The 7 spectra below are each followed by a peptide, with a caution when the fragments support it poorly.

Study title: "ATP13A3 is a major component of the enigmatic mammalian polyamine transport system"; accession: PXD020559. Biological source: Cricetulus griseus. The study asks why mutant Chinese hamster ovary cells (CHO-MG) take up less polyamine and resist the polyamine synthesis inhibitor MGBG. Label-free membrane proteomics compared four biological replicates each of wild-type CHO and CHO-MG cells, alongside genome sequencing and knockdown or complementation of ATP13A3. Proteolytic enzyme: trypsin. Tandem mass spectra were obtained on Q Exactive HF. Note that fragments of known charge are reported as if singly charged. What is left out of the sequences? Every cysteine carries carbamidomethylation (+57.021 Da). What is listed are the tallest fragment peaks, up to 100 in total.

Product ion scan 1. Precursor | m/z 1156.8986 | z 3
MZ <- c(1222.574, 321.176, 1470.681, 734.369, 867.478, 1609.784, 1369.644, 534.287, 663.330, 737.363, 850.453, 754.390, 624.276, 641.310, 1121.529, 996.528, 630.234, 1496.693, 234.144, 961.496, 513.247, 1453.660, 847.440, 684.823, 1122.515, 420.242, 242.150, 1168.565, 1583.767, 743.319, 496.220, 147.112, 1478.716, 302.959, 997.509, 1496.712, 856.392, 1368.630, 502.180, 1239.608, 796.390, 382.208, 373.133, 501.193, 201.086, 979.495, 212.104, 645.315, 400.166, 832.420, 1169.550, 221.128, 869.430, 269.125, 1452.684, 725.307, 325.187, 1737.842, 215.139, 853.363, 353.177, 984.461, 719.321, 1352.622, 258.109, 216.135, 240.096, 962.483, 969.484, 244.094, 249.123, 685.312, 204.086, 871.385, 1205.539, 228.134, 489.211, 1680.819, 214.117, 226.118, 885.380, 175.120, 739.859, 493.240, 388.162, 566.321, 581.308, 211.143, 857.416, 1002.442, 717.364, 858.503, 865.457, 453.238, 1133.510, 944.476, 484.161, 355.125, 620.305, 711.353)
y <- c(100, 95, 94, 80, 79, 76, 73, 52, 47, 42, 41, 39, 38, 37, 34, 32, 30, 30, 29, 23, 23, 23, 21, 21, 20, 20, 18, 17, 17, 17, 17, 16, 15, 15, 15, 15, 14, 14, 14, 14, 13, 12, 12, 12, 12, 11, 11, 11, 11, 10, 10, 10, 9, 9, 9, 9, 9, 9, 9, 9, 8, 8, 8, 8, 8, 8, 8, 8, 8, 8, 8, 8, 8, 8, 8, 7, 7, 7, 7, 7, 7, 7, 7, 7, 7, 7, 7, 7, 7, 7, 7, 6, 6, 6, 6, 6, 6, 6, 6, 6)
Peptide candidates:
- MGPNLQLIEGDAEQLAGM[Oxidation]ITFTCNLAENVSSK isolated at M+1, 99%
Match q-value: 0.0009
Species: Cricetulus griseus
Peaks accounted for: y1 at 147.112, y2 at 234.144, y3 at 321.176, y4 at 420.242, y5 at 534.287, y6 at 663.330, y7 at 734.369, y8 at 847.440, y9 at 961.496, y10 at 1121.529, y11 at 1222.574, y12 at 1369.644, y12^2 at 685.312, y13 at 1470.681, y14 at 1583.767, b4 at 400.166, b5 at 513.247, b6 at 641.310, b7 at 754.390, b8 at 867.478, b9 at 996.528, b11 at 1168.565, b12 at 1239.608, b13 at 1368.630, b14 at 1496.712, b15 at 1609.784, b16 at 1680.819, b17 at 1737.842, y2-18 at 216.135, y6-18 at 645.315, y9-17 at 944.476, y11-17 at 1205.539, y12-17 at 1352.622, y13-18 at 1452.684, y13-17 at 1453.660, b5-17 at 496.220, b6-17 at 624.276, b7-17 at 737.363, b8-17 at 850.453, b9-17 at 979.495, b14-18 at 1478.716, internal AE at 201.086, internal PN at 212.104, internal NV at 214.117, internal IT at 215.139, internal TF-28 at 221.128, internal NL at 228.134, internal EQ-18 at 240.096, internal LQ at 242.150, internal EN at 244.094, internal TF at 249.123, internal EQ at 258.109, internal GPN at 269.125, internal PNL at 325.187, internal EGDA at 373.133, internal GPNL at 382.208, internal CNL at 388.162, internal TCNL at 489.211

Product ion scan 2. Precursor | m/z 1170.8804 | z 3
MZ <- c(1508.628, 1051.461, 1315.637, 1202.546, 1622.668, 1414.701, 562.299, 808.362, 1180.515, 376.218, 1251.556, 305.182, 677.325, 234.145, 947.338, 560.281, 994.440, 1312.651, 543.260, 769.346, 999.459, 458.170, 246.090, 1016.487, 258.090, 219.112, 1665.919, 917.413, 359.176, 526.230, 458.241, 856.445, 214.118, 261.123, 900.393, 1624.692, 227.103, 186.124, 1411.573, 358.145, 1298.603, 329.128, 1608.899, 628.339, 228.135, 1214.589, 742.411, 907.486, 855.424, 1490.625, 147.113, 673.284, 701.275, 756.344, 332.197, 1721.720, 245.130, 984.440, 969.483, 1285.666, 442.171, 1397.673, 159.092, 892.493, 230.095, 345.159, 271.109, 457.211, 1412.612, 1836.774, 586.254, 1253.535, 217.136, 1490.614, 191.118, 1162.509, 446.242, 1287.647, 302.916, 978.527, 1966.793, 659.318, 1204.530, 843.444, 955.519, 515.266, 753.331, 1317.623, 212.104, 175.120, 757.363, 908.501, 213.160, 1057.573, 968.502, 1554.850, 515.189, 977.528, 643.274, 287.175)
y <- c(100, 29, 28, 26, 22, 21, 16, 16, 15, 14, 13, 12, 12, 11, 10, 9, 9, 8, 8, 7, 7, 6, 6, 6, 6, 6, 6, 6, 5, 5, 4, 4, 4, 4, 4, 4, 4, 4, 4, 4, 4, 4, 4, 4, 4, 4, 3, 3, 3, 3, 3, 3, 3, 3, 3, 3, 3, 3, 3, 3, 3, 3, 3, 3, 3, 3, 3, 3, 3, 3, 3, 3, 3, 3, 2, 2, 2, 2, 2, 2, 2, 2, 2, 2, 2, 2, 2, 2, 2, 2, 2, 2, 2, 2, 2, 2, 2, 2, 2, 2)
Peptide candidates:
- FALNNPEMVEGLVLM[Oxidation]NVNPCAEGWMDWAASK isolated at M+1, 70%
- FALNNPEMVEGLVLM[Oxidation]N[Deamidated]VNPCAEGWMDWAASK, 30%
A deamidated peptide is hard to tell from a heavier isotope of the unmodified one.
Peaks accounted for (top candidate): y1 at 147.113, y2 at 234.145, y3 at 305.182, y4 at 376.218, y5 at 562.299, y6 at 677.325, y7 at 808.362, y8 at 994.440, y9 at 1051.461, y9^2 at 526.230, y10 at 1180.515, y11 at 1251.556, y12 at 1411.573, y13 at 1508.628, y14 at 1622.668, y15 at 1721.720, b2 at 219.112, b3 at 332.197, b4 at 446.242, b5 at 560.281, b8 at 917.413, b9 at 1016.487, b11 at 1202.546, b12 at 1315.637, b13 at 1414.701, y3-18 at 287.175, y6-18 at 659.318, y10-18 at 1162.509, y13-18 at 1490.614, b5-17 at 543.260, b7-17 at 769.346, b8-17 at 900.393, b9-17 at 999.459, b12-17 at 1298.603, b13-17 at 1397.673, a2 at 191.118, internal NV-28 at 186.124, internal NP at 212.104, internal LV at 213.160, internal NV at 214.118, internal PE at 227.103, internal LN at 228.135, internal PC-28 at 230.095, internal PC at 258.090, internal PCA at 329.128, internal PEM at 358.145, internal PEMV at 457.211, internal PCAE at 458.170, internal PCAEG at 515.189, internal PEMVE at 586.254, internal PEMVEG at 643.274, internal PCAEGW at 701.275, imm W at 159.092

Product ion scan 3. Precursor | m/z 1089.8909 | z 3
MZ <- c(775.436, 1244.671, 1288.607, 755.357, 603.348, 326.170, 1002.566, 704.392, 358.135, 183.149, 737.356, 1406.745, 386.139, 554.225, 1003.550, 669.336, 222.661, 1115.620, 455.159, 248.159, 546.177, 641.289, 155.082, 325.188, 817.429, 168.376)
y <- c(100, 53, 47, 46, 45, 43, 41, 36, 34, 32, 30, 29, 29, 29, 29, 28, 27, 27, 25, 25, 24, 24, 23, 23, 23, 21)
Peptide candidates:
- DNQLTSLPLDFGTWTSM[Oxidation]VELNLATNQLTK isolated at M+1, 85%
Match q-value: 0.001
Species: Cricetulus griseus
Peaks accounted for: y2 at 248.159, y5 at 603.348, y6 at 704.392, y7 at 775.436, y9 at 1002.566, y10 at 1115.620, y11 at 1244.671, b3 at 358.135, b6-18 at 641.289, b7-17 at 755.357, internal PLD at 326.170

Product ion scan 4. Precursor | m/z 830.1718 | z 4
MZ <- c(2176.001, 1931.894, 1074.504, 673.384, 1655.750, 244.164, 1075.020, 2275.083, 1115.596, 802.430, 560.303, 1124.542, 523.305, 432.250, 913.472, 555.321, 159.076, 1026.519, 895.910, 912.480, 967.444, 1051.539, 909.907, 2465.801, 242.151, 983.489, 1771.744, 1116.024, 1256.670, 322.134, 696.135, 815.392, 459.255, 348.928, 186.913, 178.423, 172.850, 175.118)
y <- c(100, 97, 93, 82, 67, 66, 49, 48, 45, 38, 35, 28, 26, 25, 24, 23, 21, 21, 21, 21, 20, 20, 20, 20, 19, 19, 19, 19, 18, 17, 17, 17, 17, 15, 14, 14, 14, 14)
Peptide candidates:
- SAASYALGSISVGNLPEYLPFVLQEITSQPK with a calcium ion in place of two protons (+37.947 Da); the site is not settled, 40%
Peaks accounted for: y2 at 244.164, y4 at 459.255, y5 at 560.303, y6 at 673.384, y7 at 802.430, b2 at 159.076, b17 at 1655.750, b19 at 1931.894, b21 at 2176.001, b22 at 2275.083, y8-18 at 912.480, internal LQ at 242.151

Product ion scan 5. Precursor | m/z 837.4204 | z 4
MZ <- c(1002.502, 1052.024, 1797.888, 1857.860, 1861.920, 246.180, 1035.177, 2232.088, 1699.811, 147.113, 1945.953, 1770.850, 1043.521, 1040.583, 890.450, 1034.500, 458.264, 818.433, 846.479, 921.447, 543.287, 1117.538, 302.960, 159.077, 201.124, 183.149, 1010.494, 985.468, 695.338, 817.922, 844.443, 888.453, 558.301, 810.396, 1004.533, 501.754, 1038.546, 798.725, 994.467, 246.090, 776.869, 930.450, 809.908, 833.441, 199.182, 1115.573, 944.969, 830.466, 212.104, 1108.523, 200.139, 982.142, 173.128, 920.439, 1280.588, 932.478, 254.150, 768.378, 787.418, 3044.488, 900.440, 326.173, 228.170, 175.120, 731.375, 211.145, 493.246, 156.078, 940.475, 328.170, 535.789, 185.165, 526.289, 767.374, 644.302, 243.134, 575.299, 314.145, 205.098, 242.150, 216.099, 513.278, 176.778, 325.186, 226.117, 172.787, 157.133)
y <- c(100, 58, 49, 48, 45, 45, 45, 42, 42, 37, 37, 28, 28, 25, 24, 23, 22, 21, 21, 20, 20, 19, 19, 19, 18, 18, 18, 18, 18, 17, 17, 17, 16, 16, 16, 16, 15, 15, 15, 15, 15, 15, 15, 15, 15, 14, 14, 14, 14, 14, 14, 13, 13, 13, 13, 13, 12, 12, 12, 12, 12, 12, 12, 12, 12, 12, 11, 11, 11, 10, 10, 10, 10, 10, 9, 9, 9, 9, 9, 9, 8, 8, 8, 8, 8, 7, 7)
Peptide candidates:
- ASLDRPFTNLESAFYSIVGLNSLGAQVPDVK and a calcium ion in place of two protons (+37.947 Da), position not fixed by the fragments, 40%
Peaks accounted for: y1 at 147.113, y2 at 246.180, y16^2 at 817.922, y17 at 1797.888, y20^2 at 1052.024, y21 at 2232.088, b2 at 159.077, b5 at 543.287, b7 at 787.418, b8 at 888.453, b9 at 1002.502, b9^2 at 501.754, b10 at 1115.573, b10^2 at 558.301, b16^2 at 900.440, y2-18 at 228.170, y10-17 at 1034.500, y17-18^2 at 890.450, y20-17^2 at 1043.521, b3-18 at 254.150, b9-17 at 985.468, b9-17^2 at 493.246, internal LGA at 242.150, internal QVP at 325.186

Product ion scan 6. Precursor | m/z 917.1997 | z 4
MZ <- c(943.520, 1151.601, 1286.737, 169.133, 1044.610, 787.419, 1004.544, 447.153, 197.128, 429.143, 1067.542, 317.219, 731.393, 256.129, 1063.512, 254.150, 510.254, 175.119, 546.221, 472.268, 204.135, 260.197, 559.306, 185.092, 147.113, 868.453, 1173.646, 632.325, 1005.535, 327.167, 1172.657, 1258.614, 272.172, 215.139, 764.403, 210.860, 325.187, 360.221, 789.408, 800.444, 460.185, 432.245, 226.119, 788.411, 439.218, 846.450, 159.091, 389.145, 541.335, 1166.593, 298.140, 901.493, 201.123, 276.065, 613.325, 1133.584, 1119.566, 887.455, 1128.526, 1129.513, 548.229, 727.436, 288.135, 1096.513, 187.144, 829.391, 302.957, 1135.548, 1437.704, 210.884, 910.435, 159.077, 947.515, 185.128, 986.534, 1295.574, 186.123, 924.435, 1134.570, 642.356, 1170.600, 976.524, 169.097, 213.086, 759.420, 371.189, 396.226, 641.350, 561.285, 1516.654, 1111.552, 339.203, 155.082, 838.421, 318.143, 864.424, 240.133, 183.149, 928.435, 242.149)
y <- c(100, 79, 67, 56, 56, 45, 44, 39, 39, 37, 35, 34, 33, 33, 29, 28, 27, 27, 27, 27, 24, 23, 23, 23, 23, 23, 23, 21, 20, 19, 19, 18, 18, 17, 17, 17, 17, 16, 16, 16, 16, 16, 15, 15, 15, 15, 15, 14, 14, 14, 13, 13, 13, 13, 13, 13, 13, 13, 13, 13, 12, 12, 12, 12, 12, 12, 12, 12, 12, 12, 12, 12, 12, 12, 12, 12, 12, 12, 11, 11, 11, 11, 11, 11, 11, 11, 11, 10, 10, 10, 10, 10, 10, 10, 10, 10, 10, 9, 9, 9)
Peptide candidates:
- DCLAFCTEPVFASLANVLGNWENLPSSISPDIK isolated at M+1, 45%
- DCLAFCTEPVFASLANVLGN[Deamidated]WENLPSSISPDIK, 20%
- DCLAFCTEPVFASLAN[Deamidated]VLGNWENLPSSISPDIK, 10%
- DCLAFCTEPVFASLANVLGNWEN[Deamidated]LPSSISPDIK, 10%
A deamidated peptide is hard to tell from a heavier isotope of the unmodified one.
Peaks accounted for (top candidate): y1 at 147.113, y2 at 260.197, y4 at 472.268, y5 at 559.306, y7 at 759.420, y8 at 846.450, y9 at 943.520, b2 at 276.065, b3 at 389.145, b4 at 460.185, y12-18^2 at 641.350, imm W at 159.091

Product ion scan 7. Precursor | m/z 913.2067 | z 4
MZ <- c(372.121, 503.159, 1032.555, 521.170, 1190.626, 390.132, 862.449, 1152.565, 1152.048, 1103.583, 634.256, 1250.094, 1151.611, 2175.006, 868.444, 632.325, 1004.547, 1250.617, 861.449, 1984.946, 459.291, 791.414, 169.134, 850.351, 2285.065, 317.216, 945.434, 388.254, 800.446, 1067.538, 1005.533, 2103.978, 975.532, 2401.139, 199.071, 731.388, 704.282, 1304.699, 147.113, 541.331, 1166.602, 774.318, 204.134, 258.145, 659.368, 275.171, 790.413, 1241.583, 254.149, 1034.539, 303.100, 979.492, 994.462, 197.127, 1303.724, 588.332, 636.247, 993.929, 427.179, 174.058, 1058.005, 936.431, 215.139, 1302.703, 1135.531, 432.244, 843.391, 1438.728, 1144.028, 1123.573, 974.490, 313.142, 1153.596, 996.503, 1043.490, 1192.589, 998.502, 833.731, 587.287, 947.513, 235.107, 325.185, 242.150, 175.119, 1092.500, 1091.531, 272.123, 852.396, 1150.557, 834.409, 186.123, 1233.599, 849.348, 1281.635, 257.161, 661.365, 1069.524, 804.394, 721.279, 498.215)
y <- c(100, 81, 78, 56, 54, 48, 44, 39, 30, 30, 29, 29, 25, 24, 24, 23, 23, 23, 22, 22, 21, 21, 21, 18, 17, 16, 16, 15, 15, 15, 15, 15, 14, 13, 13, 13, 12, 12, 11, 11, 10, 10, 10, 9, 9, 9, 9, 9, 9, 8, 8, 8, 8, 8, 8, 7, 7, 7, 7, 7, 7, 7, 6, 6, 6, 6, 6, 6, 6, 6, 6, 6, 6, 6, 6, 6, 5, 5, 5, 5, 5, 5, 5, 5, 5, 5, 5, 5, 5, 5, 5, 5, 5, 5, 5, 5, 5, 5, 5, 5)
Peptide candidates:
- KLDALTTGFGFPVGAATLADEVGVDVAQHVAEDLGK with a calcium ion in place of two protons (+37.947 Da) (unlocalised), 90%
Species: Cricetulus griseus
Peaks accounted for: y1 at 147.113, y2 at 204.134, y3 at 317.216, y4 at 432.244, y6 at 632.325, y7 at 731.388, y8 at 868.444, y9 at 996.503, y10 at 1067.538, y11 at 1166.602, y12 at 1281.635, y16^2 at 852.396, y18^2 at 945.434, y20 at 2103.978, y21 at 2175.006, y23^2 at 1152.048, y25^2 at 1250.094, y25^3 at 833.731, b5 at 541.331, b8 at 800.446, b9 at 947.513, b10 at 1004.547, b11 at 1151.611, b23^2 at 1135.531, y2-18 at 186.123, y9-17 at 979.492, y16-18^2 at 843.391, y18-18^2 at 936.431, y19-18 at 1984.946, y20-18^2 at 1043.490, y23-18 at 2285.065, y24-18^2 at 1192.589, y25-17^2 at 1241.583, b25-18^2 at 1233.599, internal PVG at 254.149, internal GVD at 272.123, internal PVGA at 325.185